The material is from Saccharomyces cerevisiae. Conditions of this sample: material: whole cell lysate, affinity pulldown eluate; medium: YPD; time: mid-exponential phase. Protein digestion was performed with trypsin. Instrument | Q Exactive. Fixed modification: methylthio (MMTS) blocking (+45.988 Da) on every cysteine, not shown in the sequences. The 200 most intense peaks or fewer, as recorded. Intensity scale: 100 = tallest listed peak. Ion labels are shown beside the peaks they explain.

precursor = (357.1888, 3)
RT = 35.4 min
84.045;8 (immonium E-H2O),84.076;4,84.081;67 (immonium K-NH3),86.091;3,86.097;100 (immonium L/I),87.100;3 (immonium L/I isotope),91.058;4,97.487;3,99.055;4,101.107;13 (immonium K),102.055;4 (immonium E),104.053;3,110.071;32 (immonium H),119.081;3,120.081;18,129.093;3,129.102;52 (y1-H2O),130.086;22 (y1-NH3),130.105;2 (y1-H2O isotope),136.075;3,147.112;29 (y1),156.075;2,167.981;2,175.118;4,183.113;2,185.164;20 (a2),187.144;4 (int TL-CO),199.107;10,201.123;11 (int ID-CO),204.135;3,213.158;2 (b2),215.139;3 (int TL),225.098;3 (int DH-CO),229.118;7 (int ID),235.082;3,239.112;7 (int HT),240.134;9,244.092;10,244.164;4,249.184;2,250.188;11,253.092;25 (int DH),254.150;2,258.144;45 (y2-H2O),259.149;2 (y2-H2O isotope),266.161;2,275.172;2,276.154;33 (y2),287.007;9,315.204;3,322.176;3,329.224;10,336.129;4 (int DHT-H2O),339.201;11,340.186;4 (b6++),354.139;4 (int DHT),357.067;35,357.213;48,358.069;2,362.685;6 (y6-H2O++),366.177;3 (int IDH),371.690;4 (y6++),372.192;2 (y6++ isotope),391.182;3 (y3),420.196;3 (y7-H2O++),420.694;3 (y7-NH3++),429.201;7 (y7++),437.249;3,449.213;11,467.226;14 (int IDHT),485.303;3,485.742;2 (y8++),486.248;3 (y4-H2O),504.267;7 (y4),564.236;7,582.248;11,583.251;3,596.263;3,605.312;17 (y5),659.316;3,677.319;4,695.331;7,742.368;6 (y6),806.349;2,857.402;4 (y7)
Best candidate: VIDHTLDEK, probability 99%
Calculated mass: 1068.5451 Da | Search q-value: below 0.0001 | Protein: Succinate dehydrogenase [ubiquinone] flavoprotein subunit, mitochondrial (SDH1, Q00711) | Species: Saccharomyces cerevisiae | Precursor neutral mass: 1068.545 Da | Order not shown by the fragments: none